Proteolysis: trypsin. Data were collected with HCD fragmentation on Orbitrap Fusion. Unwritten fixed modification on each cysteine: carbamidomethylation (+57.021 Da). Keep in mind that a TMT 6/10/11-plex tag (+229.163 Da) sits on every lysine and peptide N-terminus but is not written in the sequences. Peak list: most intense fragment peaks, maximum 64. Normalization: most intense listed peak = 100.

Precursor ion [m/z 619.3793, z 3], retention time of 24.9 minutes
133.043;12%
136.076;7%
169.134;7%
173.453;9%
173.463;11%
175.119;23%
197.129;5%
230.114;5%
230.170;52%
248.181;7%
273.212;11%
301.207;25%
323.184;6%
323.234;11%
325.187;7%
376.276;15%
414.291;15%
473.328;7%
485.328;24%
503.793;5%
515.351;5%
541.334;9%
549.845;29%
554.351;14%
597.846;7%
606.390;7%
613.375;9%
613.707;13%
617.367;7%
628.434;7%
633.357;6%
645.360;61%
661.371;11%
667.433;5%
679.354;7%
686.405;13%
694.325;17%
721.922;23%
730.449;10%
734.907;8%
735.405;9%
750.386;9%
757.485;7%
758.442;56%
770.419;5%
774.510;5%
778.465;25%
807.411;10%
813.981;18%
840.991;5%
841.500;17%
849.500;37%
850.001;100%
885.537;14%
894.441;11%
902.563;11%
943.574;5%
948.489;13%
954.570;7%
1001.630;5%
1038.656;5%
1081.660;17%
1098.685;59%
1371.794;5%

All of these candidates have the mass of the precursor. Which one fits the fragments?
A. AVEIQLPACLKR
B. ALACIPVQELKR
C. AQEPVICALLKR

It is B, ALACIPVQELKR.

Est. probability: 99%
Marked peaks: 133.043 = imm. C(cam), 169.134 = int PV-CO, 175.119 = y1, 197.129 = int PV, 230.170 = tag ion, 273.212 = a1, 301.207 = b1, 323.234 = y3++, 325.187 = int PVQ, 414.291 = b2, 485.328 = b3, 515.351 = y2-NH3, 541.334 = y7-NH3++, 549.845 = y7++, 606.390 = y8++, 613.375 = precursor-H2O+++, 613.707 = precursor-NH3+++, 617.367 = a4, 628.434 = y3-NH3, 645.360 = b4, 686.405 = y9++, 721.922 = y10++, 730.449 = a5, 757.485 = y4-NH3, 758.442 = b5, 774.510 = y4, 778.465 = y11++, 841.500 = b11++, 885.537 = y5-NH3, 902.563 = y5, 954.570 = b7, 1001.630 = y6, 1081.660 = y7-NH3, 1098.685 = y7, 1371.794 = y9